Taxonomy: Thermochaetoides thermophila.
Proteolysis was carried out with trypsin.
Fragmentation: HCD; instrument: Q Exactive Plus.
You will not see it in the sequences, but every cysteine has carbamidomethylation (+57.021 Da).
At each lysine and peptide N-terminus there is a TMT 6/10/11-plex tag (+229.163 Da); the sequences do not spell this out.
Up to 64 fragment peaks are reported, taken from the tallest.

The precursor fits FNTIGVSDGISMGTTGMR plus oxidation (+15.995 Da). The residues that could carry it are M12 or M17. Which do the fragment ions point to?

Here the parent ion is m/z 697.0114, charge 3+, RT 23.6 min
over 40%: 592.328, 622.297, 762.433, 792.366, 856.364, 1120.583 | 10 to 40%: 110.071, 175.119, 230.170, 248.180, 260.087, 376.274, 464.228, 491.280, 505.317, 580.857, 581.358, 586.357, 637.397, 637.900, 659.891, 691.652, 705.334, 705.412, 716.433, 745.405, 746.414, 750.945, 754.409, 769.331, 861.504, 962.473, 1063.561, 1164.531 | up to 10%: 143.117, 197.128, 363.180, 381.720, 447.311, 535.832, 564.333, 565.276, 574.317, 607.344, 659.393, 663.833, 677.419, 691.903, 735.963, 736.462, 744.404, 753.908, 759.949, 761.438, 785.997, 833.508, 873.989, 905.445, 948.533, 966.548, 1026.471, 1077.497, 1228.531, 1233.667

Result: site M12, FNTIGVSDGISM[+15.9949]GTTGMR. With the modification on M12 there is a fit to y3+ at 363.180, y4+ at 464.228 and y6+ at 622.297; with it on M17 there is not.

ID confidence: almost certain
Fragment ions:
175.12 → y1+
230.17 → cleaved tag
260.09 → int SDG
363.18 → y3+
464.23 → y4+
491.28 → b2+
564.33 → a3+
565.28 → y5+
574.32 → b3-H2O+
592.33 → b3+
622.30 → y6+
677.42 → a4+
705.33 → y7-CH4SO+
705.41 → b4+
745.41 → b5-NH3+
762.43 → b5+
769.33 → y7+
792.37 → y8-CH4SO+
833.51 → a6+
856.36 → y8+
861.50 → b6+
905.45 → y9-CH4SO+
948.53 → b7+
962.47 → y10-CH4SO+
1026.47 → y10+
1063.56 → b8+
1077.50 → y11-CH4SO+
1120.58 → b9+
1164.53 → y12-CH4SO+
1228.53 → y12+
1233.67 → b10+